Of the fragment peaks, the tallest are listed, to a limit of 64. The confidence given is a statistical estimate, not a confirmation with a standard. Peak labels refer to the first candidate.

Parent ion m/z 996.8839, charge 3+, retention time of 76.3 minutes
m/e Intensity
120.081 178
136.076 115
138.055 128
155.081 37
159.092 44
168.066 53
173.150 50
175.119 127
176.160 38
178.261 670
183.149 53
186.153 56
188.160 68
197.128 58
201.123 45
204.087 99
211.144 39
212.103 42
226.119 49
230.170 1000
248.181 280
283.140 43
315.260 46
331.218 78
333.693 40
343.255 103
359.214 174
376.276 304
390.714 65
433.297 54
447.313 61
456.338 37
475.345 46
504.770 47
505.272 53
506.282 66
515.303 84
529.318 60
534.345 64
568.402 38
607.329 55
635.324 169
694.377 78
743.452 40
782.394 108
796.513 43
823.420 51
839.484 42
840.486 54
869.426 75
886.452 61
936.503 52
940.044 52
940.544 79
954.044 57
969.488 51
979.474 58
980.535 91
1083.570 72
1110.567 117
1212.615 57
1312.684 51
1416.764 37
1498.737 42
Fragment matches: 120.081 immonium F | 230.170 cleaved tag | 331.218 a1 | 359.214 b1 | 376.276 y1 | 447.313 y2 | 506.282 b2 | 534.345 y3 | 568.402 int. PLK[+229.1629] | 607.329 a3 | 635.324 b3 | 694.377 y4 | 782.394 b4 | 796.513 int. PLK[+229.1629]VE | 823.420 y5 | 839.484 b10^2 | 869.426 b5 | 936.503 y6 | 940.044 y12^2 | 940.544 y12^2 isotope | 979.474 b6-H2O | 1083.570 y7 | 1110.567 b7 | 1212.615 y8
Candidate: [+229.1629]-EFEFSQLPLK[+229.1629]VEFLEC[+57.0215]SAK[+229.1629]
Assignment confidence: 99%
Molecular formula: C130[13C]12H221N26[15N]3O38S | Precursor error: +0.4 ppm | Measured neutral mass: 2987.630 Da

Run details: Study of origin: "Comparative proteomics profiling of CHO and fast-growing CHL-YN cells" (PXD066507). Species of origin: Cricetulus griseus. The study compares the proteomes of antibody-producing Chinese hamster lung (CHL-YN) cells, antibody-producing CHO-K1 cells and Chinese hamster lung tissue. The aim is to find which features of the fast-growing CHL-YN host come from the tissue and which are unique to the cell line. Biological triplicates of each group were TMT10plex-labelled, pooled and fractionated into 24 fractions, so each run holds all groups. Sample details: tmt channels: CHO-K1-IgG cells, CHL-YN-IgG cells, lung tissue (triplicates); fraction: 12. Protein cleavage by trypsin. These are HCD spectra acquired on Orbitrap Fusion Lumos.